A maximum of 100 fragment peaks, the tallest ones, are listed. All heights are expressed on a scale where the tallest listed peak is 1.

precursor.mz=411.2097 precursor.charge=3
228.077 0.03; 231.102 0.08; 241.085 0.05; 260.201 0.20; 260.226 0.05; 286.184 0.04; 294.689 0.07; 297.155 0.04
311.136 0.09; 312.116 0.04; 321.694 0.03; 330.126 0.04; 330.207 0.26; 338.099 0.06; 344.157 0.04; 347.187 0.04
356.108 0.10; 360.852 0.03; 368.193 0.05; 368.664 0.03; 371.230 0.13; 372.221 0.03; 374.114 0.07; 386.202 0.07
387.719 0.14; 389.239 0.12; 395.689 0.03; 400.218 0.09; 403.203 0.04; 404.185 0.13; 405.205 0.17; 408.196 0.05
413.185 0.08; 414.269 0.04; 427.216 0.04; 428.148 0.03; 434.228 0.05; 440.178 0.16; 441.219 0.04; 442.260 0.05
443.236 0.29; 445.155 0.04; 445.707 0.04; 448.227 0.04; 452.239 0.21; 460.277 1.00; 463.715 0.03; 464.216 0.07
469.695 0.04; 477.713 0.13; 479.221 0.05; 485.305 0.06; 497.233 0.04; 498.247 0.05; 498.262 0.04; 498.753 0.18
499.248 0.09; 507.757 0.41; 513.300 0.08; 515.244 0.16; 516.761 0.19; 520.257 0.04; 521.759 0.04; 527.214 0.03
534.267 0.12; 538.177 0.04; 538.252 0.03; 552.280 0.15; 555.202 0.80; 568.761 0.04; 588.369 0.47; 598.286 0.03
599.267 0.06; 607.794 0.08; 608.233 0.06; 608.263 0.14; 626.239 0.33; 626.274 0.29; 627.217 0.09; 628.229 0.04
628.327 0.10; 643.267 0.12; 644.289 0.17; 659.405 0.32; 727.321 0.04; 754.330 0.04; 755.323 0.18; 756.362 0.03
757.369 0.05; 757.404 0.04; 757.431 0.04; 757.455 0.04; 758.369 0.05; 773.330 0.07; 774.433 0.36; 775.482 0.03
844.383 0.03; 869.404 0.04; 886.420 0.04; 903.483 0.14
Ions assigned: 460.277 = y4; 555.202 = b5-H2O; 588.369 = y5; 507.757 = y9-H2O(2+); 774.433 = y7; 626.239 = b6-H2O; 659.405 = y6; 443.236 = y8-H2O(2+); 330.207 = y6(2+); 452.239 = y8(2+); 516.761 = y9(2+); 755.323 = b7-NH3; 405.205 = p-H2O(3+); 440.178 = b4-H2O; 552.280 = y10(2+); 903.483 = y8; 387.719 = y7(2+); 477.713 = b9-H2O(2+); 371.230 = y3-H2O; 389.239 = y3; 311.136 = b3-H2O; 400.218 = int(AKAE); 627.217 = b6-NH3; 413.185 = b8-H2O(2+); 386.202 = int(DAKA); 294.689 = y5(2+); 442.260 = y4-H2O; 757.404 = y7-NH3; 445.155 = int(AEED); 330.126 = int(AEE); 312.116 = b3-NH3; 754.330 = b7-H2O; 321.694 = y6-NH3(2+)
Top candidate: QAEEDAKAELK, very strong
Formula: C51H86N14O21
Theoretical neutral mass: 1230.6092 Da
Precursor error: -1.6 ppm
Cleavages seen: 8 of 10
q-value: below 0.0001
Precursor neutral mass: 1230.607 Da

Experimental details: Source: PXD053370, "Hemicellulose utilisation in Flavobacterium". Sample source (organism): Flavobacterium sp. F52. Conditions of this sample: strain: DSM2064 (UW101); material: whole cells; medium: minimal A medium with xyloglucan. Proteins were digested with trypsin. These spectra were measured on Orbitrap Fusion.